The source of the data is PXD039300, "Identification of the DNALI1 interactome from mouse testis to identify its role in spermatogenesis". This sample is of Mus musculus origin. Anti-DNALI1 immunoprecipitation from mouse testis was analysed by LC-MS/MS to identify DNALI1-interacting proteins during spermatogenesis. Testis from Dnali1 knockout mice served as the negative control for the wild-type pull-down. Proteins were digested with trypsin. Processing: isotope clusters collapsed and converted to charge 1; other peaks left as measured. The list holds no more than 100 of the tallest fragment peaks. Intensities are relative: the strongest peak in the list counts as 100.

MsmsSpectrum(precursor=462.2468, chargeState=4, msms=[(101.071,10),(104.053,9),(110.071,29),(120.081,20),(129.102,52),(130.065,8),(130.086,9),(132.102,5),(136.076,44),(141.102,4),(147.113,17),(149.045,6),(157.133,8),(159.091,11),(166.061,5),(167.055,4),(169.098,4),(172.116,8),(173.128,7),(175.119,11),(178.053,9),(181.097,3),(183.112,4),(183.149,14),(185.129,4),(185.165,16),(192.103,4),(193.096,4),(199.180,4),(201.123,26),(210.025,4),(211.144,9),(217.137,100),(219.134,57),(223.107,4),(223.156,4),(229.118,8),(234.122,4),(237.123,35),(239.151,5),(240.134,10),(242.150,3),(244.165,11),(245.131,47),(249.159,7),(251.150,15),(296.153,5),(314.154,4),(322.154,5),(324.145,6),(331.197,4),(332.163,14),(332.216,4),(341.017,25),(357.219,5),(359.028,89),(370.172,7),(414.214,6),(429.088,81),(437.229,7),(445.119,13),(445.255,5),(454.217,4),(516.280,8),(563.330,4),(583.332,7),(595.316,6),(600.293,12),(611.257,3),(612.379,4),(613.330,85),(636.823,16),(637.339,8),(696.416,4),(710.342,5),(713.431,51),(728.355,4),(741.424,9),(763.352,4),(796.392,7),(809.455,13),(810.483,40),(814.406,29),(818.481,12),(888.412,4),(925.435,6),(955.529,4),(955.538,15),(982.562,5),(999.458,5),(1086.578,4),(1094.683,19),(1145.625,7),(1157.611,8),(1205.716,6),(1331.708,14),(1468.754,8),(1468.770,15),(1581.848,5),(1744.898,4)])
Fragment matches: 147.113 (y1 +K), 244.165 (y2 +P), 331.197 (y3 +S), 516.280 (y5 +GQ), 613.330 (y6 +P), 741.424 (y7 +K), 982.562 (y9 +LQ), 1145.625 (y10 +Y), 1331.708 (y11 +W), 1468.770 (y12 +H), 1581.848 (y13 +L), 1744.898 (y14 +Y), 129.102 (y1-H2O), 130.086 (y1-NH3), 595.316 (y6-H2O), 237.123 (a2), 370.172 (int PGQS), 414.214 (int YLH), 437.229 (int LHW), 600.293 (int YLHW), 101.071 (immonium Q), 110.071 (immonium H), 136.076 (immonium Y), 159.091 (immonium W)
Call: TYLHWYLQKPGQSPK
Est. probability: 99%
PTMs: none
Chemical formula: C88H128N22O22
Cleavages seen: 12 of 14
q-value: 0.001
Measured neutral mass: 1844.958 Da
Termini: one end was not made by the enzyme